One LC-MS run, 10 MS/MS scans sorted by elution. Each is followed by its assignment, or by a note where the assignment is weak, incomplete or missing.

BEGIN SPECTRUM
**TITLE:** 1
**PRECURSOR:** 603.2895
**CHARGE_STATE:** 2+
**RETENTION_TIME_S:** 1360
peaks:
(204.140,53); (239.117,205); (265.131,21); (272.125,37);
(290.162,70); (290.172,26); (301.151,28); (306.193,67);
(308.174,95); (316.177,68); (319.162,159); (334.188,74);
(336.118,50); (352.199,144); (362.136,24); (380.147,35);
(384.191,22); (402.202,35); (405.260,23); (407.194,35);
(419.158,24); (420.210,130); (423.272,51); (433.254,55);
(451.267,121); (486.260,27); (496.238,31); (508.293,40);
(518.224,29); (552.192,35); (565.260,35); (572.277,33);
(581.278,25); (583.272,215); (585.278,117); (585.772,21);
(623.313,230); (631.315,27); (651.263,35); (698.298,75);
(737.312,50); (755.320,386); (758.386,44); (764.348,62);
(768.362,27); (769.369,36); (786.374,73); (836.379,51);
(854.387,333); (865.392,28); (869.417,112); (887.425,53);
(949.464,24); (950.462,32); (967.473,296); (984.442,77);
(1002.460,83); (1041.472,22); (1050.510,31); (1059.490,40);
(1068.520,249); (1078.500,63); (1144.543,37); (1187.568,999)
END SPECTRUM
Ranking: not identified

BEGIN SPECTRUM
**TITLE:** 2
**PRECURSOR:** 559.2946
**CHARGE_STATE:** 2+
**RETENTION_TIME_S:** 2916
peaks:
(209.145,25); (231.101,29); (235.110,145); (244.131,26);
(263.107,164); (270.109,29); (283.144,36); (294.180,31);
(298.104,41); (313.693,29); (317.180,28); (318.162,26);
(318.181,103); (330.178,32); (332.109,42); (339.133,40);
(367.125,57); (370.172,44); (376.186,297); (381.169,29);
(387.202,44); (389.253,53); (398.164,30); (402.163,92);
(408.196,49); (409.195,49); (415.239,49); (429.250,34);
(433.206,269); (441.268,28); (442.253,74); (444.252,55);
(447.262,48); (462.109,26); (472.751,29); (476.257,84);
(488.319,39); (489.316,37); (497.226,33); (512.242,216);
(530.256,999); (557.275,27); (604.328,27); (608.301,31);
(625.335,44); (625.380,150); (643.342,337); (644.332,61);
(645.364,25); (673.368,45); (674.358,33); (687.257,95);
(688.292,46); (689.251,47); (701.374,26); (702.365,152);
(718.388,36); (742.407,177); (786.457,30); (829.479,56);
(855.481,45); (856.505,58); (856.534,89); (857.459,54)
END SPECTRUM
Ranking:
* FDLVLPN(deam)GNK | 98%
Explained peaks: 235.110 [a2] | 244.131 [y2-17] | 263.107 [b2] | 270.109 [int PN(deam)G] | 318.181 [y3] | 376.186 [b3] | 433.206 [y4] | 441.268 [int DLVL] | 530.256 [y5] | 643.342 [y6] | 742.407 [y7] | 855.481 [y8]

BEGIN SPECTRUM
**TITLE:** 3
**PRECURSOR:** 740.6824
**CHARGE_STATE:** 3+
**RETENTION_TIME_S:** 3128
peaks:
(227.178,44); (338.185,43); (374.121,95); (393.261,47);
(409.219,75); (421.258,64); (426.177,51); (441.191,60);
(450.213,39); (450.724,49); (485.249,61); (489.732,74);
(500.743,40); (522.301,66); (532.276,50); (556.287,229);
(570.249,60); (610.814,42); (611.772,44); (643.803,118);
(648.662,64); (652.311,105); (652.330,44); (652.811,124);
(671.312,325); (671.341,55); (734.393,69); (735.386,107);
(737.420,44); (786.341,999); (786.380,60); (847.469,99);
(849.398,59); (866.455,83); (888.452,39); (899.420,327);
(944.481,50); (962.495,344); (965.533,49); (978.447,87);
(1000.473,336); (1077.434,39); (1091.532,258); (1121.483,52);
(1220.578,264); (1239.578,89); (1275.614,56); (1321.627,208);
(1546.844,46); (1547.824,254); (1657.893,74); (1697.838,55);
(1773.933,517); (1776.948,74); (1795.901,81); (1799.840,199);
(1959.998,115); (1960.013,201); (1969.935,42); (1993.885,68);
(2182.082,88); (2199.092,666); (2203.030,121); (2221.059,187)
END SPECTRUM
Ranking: no peptide assigned

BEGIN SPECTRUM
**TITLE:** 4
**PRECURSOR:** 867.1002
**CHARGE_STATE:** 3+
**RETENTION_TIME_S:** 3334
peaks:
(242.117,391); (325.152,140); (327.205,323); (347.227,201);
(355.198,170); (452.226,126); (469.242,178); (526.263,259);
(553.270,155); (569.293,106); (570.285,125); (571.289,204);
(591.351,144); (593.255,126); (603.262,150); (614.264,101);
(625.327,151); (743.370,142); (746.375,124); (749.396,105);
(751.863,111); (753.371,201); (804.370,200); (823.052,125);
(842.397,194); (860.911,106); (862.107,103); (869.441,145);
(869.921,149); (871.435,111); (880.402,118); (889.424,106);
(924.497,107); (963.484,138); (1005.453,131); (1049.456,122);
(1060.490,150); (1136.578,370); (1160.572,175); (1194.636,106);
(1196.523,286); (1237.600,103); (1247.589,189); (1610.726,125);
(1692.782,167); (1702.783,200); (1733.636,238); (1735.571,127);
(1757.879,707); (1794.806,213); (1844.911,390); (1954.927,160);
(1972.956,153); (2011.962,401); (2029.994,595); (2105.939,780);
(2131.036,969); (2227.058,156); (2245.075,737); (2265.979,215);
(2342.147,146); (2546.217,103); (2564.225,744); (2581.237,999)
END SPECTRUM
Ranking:
* (fo)-VNLNTGQSP(ox)GVKDQDYTFMILSK | 40%
* something unlisted | 60%
Explained peaks: 242.117 [b2] | 327.205 [a3] | 347.227 [y3] | 355.198 [b3] | 469.242 [b4] | 553.270 [b5-17] | 570.285 [b5] | 591.351 [y5] | 842.397 [b8] | 1757.879 [y15] | 1844.911 [y16] | 1954.927 [y17-18] | 1972.956 [y17] | 2011.962 [y18-18] | 2029.994 [y18] | 2131.036 [y19] | 2227.058 [y20-18] | 2245.075 [y20]

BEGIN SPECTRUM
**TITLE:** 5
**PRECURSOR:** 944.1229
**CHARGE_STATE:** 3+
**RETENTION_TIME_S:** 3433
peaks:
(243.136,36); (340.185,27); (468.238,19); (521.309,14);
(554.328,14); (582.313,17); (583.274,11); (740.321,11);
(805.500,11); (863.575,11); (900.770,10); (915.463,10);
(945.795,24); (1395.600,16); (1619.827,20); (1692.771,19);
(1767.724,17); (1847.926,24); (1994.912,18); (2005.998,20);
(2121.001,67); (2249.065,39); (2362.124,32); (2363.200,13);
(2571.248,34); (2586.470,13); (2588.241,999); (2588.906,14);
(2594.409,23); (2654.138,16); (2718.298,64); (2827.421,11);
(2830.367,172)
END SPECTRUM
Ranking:
* IEPELQDSAQVSSHDSSTN(deam)GLINFLK | 60%
* IEPELQDSAQ(deam)VSSHDSSTNGLINFLK | 25%
* something unlisted | 15%
The fragments leave the site open.
Explained peaks for the leading candidate: 243.136 [b2] | 340.185 [b3] | 521.309 [y4] | 582.313 [b5] | 583.274 [int PELQD] | 915.463 [y17-18^2] | 1847.926 [y17] | 2005.998 [y19] | 2121.001 [y20] | 2249.065 [y21] | 2362.124 [y22] | 2571.248 [y24-17] | 2588.241 [y24] | 2830.367 [precursor]

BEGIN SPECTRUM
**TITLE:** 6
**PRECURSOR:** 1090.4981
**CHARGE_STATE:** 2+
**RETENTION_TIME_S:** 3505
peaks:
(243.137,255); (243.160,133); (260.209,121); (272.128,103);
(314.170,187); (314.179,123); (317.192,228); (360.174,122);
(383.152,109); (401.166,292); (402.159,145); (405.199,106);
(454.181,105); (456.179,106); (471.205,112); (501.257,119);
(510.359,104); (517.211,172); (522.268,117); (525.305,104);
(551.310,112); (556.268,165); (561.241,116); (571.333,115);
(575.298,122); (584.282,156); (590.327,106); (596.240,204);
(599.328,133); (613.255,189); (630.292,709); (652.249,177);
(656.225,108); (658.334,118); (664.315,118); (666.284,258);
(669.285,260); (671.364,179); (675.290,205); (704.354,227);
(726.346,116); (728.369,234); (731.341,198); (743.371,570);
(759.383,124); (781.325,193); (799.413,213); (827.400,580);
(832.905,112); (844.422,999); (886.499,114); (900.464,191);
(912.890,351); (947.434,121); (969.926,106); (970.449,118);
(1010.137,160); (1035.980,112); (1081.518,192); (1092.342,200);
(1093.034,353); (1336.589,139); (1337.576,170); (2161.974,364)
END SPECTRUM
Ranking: no reliable match

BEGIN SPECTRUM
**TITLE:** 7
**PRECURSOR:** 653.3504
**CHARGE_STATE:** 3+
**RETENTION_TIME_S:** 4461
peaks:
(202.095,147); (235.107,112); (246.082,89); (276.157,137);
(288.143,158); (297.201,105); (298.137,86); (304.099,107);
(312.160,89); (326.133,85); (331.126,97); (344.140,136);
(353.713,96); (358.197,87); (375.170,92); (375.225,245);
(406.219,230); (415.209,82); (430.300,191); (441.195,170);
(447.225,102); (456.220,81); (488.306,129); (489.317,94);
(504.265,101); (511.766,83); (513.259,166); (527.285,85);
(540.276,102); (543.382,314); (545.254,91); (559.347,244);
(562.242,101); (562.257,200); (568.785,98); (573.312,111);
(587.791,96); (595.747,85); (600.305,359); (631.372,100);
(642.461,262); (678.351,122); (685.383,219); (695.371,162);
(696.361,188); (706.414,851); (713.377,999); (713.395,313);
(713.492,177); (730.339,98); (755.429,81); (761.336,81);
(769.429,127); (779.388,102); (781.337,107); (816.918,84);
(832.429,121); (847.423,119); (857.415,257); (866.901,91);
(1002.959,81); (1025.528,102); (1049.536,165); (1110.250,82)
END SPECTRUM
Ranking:
* (fo)-KINSELPVDEVFAIVEK | 70%
* K(fo)INSELPVDEVFAIVEK | 10%
* KINS(fo)ELPVDEVFAIVEK | 10%
The fragments leave the site open.
Explained peaks for the leading candidate: 276.157 [y2] | 331.126 [int NSE] | 353.713 [y6^2] | 358.197 [y3-17] | 375.225 [y3] | 441.195 [int PVDE] | 447.225 [int EVFA] | 488.306 [y4] | 504.265 [b9-17^2] | 559.347 [y5] | 568.785 [b10-17^2] | 600.305 [b5] | 695.371 [b6-18] | 696.361 [b6-17] | 706.414 [y6] | 713.377 [b6] | 1049.536 [y9]

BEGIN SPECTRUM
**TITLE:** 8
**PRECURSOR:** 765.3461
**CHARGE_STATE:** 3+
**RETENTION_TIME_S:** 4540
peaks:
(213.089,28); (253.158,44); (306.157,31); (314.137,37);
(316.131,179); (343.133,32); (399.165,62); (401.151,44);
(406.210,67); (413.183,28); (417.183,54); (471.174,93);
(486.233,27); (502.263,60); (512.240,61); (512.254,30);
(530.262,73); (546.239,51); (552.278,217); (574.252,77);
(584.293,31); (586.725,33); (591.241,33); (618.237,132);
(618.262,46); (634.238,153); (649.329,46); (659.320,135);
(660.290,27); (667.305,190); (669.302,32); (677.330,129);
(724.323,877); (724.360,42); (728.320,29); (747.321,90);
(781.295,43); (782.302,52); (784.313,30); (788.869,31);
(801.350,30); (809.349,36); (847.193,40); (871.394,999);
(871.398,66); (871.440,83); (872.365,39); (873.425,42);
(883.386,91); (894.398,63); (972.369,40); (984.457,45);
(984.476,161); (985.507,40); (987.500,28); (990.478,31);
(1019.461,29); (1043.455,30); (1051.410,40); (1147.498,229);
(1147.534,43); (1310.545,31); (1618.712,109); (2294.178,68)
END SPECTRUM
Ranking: no peptide assigned

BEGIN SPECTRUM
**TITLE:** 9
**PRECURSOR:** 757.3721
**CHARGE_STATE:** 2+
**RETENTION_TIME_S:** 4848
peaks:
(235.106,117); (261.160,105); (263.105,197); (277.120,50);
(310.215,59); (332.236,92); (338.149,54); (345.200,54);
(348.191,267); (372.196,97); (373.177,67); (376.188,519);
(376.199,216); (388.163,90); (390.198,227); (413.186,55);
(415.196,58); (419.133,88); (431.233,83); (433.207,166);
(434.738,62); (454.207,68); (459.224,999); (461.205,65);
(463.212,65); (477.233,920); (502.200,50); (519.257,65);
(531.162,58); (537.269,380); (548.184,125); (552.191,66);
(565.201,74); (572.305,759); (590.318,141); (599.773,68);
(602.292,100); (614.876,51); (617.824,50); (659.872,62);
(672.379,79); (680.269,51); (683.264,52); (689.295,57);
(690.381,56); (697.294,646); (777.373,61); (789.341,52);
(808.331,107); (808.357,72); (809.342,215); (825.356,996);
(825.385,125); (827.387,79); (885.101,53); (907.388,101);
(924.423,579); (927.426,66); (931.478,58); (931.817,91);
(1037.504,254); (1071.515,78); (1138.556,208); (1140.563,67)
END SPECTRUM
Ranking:
* (fo)-SFLTLVQC(cam)FENK | 90%
Explained peaks: 235.106 [a2] | 261.160 [y2] | 263.105 [b2] | 277.120 [int FE] | 348.191 [a3] | 373.177 [y3-17] | 376.188 [b3] | 388.163 [int VQC(cam)] | 390.198 [y3] | 413.186 [y6^2] | 454.207 [y7-17^2] | 459.224 [b4-18] | 477.233 [b4] | 519.257 [y8^2] | 537.269 [y4] | 572.305 [b5-18] | 590.318 [b5] | 680.269 [y5-17] | 697.294 [y5] | 808.331 [y6-17] | 825.356 [y6] | 907.388 [y7-17] | 924.423 [y7] | 1037.504 [y8] | 1138.556 [y9]

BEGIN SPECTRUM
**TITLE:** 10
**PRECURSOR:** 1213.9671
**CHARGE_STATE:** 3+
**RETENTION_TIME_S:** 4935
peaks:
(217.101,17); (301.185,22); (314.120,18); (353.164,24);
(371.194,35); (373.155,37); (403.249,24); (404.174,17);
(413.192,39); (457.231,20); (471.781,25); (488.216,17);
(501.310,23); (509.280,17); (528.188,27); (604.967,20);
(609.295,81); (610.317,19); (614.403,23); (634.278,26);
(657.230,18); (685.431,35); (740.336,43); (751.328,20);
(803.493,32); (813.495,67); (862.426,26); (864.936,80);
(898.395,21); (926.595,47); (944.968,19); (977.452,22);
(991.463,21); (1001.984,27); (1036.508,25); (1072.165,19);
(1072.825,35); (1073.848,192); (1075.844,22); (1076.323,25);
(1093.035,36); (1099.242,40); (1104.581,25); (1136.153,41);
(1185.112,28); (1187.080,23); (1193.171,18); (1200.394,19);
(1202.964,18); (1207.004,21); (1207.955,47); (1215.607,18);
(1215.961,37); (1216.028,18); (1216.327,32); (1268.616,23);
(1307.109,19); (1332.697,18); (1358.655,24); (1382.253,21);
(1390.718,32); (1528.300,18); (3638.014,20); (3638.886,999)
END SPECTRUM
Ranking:
* SQIQEYIDYN(deam)GGPGVQHIALNTSNIIQAIVNLR | 80%
* SQIQEYIDYNGGPGVQHIALNTSNIIQAIVNLR with an M+1 precursor | 5%
* something unlisted | 15%
Either deamidation, or the instrument picked a heavier isotope.
Explained peaks for the leading candidate: 301.185 [a3] | 501.310 [y4] | 614.403 [y5] | 685.431 [y6] | 813.495 [y7] | 862.426 [b7] | 926.595 [y8] | 977.452 [b8] | 1036.508 [b19^2] | 1093.035 [b20^2] | 1104.581 [y30^3] | 1136.153 [y21^2] | 1193.171 [y23^2] | 1207.955 [precursor-18^3]

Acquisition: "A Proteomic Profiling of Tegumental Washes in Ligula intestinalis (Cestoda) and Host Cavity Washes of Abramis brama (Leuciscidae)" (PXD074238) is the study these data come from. Recorded for this sample: extract: PBS wash with protease inhibitors. Peptides were generated by digestion with trypsin. Mass spectrometer used: timsTOF Pro.